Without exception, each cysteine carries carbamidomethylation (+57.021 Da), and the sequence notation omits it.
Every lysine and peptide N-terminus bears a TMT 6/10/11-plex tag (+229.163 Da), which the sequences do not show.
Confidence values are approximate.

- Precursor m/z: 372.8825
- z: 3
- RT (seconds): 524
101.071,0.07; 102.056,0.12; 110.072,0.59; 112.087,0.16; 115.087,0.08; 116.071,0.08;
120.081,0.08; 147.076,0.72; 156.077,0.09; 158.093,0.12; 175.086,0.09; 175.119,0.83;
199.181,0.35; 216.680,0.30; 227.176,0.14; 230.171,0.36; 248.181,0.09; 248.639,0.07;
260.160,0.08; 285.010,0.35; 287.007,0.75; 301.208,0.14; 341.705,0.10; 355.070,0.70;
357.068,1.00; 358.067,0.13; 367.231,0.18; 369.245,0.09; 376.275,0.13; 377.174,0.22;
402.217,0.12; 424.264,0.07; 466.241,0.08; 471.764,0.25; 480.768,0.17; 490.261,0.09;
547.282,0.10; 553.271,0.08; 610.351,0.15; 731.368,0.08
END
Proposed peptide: RPSGISDR
Estimated confidence: very high, 99%
Modifications: only the fixed ones
Elemental formula: C43[13C]4H82N15[15N]O15
Calculated monoisotopic mass: 1115.6250 Da
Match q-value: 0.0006
Residues the ladder does not order: P2-S3, S6-D7
Fragment assignments: 175.119 y1; 230.171 intact tag; 471.764 b7^2+; 377.174 y3; 112.087 R-NH3 immonium; 610.351 b4-NH3; 158.093 y1-NH3; 547.282 y5; 490.261 y4; 731.368 y7

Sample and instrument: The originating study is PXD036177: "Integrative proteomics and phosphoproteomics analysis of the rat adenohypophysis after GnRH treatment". Sample species: Rattus norvegicus. Sample conditions: material: adenohypophysis; multiplexed conditions: negative control and GnRH (gonadorelin) treated. Digest: trypsin. Spectra were recorded on Q Exactive HF using HCD fragmentation.